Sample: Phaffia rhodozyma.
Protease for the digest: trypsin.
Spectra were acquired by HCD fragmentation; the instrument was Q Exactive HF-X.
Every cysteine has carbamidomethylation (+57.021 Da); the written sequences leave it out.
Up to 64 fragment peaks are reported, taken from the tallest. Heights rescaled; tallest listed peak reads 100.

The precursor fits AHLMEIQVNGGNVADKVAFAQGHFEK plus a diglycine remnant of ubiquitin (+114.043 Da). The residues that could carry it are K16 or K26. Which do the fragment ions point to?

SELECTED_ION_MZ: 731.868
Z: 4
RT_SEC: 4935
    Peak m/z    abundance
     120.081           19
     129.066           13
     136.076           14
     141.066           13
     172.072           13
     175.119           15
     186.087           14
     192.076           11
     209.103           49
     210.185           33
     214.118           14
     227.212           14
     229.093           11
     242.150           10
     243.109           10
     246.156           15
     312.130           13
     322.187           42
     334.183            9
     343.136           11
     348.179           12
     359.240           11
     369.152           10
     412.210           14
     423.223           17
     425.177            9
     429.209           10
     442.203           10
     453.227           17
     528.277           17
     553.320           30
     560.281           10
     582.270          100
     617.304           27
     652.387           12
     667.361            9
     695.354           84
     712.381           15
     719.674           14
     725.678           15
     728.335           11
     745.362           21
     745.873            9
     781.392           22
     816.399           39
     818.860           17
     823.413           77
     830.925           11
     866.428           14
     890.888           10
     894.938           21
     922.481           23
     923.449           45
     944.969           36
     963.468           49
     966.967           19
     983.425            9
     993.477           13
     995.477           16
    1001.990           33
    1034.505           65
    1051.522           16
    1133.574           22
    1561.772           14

K16 carries the modification: AHLMEIQVNGGNVADK[+114.0429]VAFAQGHFEK. y7 at 816.399, y8 at 963.468 and y9 at 1034.505 can be explained by K16 but not by K26.

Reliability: almost certain
Fragment assignments:
y3 +FEK	423.223
y4 +H	560.281
y5 +G	617.304
y6 +Q	745.362
y7 +A	816.399
y8 +F	963.468
y9 +A	1034.505
y10 +V	1133.574
y12^2 +DK[+114.0429]	745.873
y13 +A	1561.772
y13^2	781.392
y14^2 +V	830.925
y17^2 +GGN	944.969
y18^2 +N	1001.990
y19^2 +V	1051.522
b2 +AH	209.103
b3 +L	322.187
b4 +M	453.227
b5 +E	582.270
b6 +I	695.354
b6^2	348.179
b7 +Q	823.413
b7^2	412.210
b8 +V	922.481
y6-NH3	728.335
y18-NH3^2	993.477
a6	667.361
int. NG	172.072
int. QG	186.087
int. VN	214.118
int. NGG	229.093
int. IQ	242.150
int. NGGN	343.136
int. ADK[+114.0429]	429.209
int. VADK[+114.0429]	528.277
imm. F	120.081